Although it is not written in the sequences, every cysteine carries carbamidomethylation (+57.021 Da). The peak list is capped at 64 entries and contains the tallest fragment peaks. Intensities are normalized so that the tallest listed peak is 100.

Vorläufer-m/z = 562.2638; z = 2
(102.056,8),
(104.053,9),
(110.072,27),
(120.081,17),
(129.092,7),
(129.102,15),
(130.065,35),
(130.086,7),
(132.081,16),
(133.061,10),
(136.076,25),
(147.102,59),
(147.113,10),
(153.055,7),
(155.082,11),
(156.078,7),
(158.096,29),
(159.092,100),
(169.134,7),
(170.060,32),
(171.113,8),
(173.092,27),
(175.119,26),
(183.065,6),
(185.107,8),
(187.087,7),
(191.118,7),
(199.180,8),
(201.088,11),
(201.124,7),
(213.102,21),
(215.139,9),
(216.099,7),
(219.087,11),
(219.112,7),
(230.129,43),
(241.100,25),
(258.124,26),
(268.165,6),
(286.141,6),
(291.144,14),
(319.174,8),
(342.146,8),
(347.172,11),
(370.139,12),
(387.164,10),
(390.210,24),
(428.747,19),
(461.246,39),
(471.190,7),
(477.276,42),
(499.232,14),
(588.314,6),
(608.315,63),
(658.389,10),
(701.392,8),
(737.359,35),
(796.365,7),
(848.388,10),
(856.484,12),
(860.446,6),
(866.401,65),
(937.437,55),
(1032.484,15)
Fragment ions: y(1) (175.12) | y(3) (319.17) | y(4) (390.21) | y(5) (461.25) | y(6) (608.32) | y(7) (737.36) | y(8) (866.40) | y(9) (937.44) | b(2) (258.12) | b(3) (387.16) | y(8)-H2O (848.39) | a(2) (230.13) | internal-AE-CO (173.09) | internal-FA-CO (191.12) | internal-AE (201.09) | internal-ASG (216.10) | internal-FA (219.11) | immonium E (102.06) | immonium F (120.08) | immonium W (159.09)
Best match: WAEEFAASGR
Confidence: 0.99
Lower-ranked matches: none
Formula: C50H70N14O16
Monoisotopic mass: 1122.5094 Da
Error: +3.2 ppm
Intensity explained: 48%
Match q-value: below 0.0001
Protein: Intraflagellar transport protein 122 homolog (IFT122, H9CTG6)
Residues whose order the peaks leave open: S8-G9

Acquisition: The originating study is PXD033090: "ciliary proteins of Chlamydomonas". The sample comes from Chlamydomonas reinhardtii. Sample conditions: strain: 21gr (CC-1690, mt+); genotype: wild type; material: cilia. Enzyme used for proteolysis: trypsin. These are HCD spectra acquired on Q Exactive HF.